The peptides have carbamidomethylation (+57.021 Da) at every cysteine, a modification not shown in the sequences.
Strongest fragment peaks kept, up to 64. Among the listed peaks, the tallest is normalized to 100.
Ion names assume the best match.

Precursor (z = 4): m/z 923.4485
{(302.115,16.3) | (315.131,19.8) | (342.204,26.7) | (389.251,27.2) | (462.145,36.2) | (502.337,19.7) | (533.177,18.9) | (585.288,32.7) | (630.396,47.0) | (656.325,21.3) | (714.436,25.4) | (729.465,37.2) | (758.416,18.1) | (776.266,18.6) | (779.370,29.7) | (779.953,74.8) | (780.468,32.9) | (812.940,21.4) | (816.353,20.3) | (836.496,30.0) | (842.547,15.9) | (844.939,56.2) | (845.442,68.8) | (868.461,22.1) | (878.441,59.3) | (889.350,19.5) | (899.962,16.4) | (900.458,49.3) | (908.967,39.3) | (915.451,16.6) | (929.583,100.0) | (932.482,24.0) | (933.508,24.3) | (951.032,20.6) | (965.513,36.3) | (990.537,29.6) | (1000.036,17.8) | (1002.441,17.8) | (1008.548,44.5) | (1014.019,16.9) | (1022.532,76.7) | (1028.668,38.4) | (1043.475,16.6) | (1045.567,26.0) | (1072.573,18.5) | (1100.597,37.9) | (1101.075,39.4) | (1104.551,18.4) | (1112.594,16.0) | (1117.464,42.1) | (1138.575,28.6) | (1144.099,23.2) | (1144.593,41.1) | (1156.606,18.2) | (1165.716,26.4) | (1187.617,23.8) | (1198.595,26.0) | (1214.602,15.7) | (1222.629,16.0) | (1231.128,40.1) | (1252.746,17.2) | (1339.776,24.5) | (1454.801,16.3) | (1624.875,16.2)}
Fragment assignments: 389.25 -> y3 +TLR, 502.34 -> y4 +L, 630.40 -> y5 +Q, 729.47 -> y6 +V, 842.55 -> y7 +L, 929.58 -> y8 +S, 1165.72 -> y10 +HV, 1252.75 -> y11 +S, 1339.78 -> y12 +S, 1454.80 -> y13 +D, 844.94 -> y15^2 +SM[+15.9949], 908.97 -> y16^2 +Q, 965.51 -> y17^2 +L, 1022.53 -> y18^2 +N, 1144.10 -> y21^2 +SGV, 1187.62 -> y22^2 +S, 1231.13 -> y23^2 +S, 342.20 -> b3 +DLI, 585.29 -> b5 +NE, 656.33 -> b6 +A, 816.35 -> b7 +C, 1002.44 -> b8 +W, 1117.46 -> b9 +D, 1624.88 -> y15-64, 812.94 -> y15-64^2, 899.96 -> y16-18^2, 900.46 -> y16-17^2, 933.51 -> y17-64^2, 990.54 -> y18-64^2, 1014.02 -> y18-17^2, 1222.63 -> y23-17^2, 302.12 -> WD internal, 315.13 -> NEA internal, 462.15 -> CWD internal, 845.44 -> y15^2 M+1, 1144.59 -> y21^2 M+1
Candidate: DLINEACWDISSSGVNLQSM[+15.9949]DSSHVSLVQLTLR
Reliability: 99%
Modified residues: oxidation on M20
Molecular formula: C155H252N44O56S2
Precursor error: -0.4 ppm
Matched intensity: 60%
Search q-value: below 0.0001
Source protein: Proliferating cell nuclear antigen (PCNA, P12004)
Taxon: Homo sapiens
Measured neutral mass: 3689.765 Da

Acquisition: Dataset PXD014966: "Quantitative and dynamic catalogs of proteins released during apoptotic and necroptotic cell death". The sample originates from Homo sapiens. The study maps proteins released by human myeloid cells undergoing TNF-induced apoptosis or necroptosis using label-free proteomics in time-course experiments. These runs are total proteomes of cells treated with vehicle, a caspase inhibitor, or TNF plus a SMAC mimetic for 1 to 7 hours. Urea denaturation and sonication, DTT reduction, iodoacetamide alkylation, LysC/trypsin overnight digestion, C18 StageTip cleanup; label-free LC-MS/MS on Orbitrap instruments. Conditions of this sample: time: 1 h; method: label-free. The proteins had been digested by trypsin. Note that fragmentation was by HCD.